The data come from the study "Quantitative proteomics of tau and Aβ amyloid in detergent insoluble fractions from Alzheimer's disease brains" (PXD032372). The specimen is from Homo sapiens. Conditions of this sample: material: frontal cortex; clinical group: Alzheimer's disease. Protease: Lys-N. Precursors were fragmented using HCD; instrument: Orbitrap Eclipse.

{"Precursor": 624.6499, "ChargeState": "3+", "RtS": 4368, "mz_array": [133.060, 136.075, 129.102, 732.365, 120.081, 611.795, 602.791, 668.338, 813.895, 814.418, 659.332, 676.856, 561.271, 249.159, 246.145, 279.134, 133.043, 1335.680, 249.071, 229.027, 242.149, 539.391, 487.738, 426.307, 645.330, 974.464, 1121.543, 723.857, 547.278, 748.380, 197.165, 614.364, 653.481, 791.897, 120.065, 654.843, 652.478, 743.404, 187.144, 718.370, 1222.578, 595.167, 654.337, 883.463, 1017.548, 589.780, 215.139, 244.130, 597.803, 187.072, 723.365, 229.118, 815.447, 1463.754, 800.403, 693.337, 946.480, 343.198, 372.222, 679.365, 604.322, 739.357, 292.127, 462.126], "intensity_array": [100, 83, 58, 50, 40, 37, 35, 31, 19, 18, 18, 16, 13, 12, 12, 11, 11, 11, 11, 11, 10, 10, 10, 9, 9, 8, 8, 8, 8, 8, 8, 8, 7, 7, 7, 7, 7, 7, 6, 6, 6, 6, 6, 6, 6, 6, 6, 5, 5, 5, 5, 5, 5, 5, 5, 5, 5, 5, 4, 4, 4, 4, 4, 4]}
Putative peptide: KRSIEEAC[+57.0215]FTLQYLN (0.99)
Modified residues: carbamidomethylation on C8
Molecular formula: C82H130N22O26S
Calculated monoisotopic mass: 1870.9247 Da
Mass error: +1.7 ppm
Intensity explained: 65%
Bonds covered: 9 of 14
From protein: Microtubule-associated protein 1B (MAP1B, P46821)
Residues: 375-389
Taxon: Homo sapiens
Precursor neutral mass: 1870.928 Da
Stretches of unproven order: K1-E5, A7-C8
Identified fragments:
m/z 133.06: y1
m/z 136.08: imm(Y)
m/z 732.37: b12 2+
m/z 120.08: imm(F)
m/z 611.80: b10 2+
m/z 602.79: b10-H2O 2+
m/z 668.34: b11 2+
m/z 813.90: b13 2+
m/z 659.33: b11-H2O 2+
m/z 561.27: b9 2+
m/z 246.15: y2
m/z 133.04: imm(C(cam))
m/z 1335.68: b11
m/z 242.15: int(LQ)
m/z 487.74: b8 2+
m/z 974.46: b8
m/z 1121.54: b9
m/z 723.86: b12-NH3 2+
m/z 614.36: b5
m/z 743.40: b6
m/z 187.14: int(TL-CO)
m/z 1222.58: b10
m/z 215.14: int(TL)
m/z 723.37: b12-H2O 2+
m/z 229.12: y2-NH3
m/z 1463.75: b12
m/z 946.48: a8
m/z 343.20: int(TLQ)
m/z 292.13: int(QY)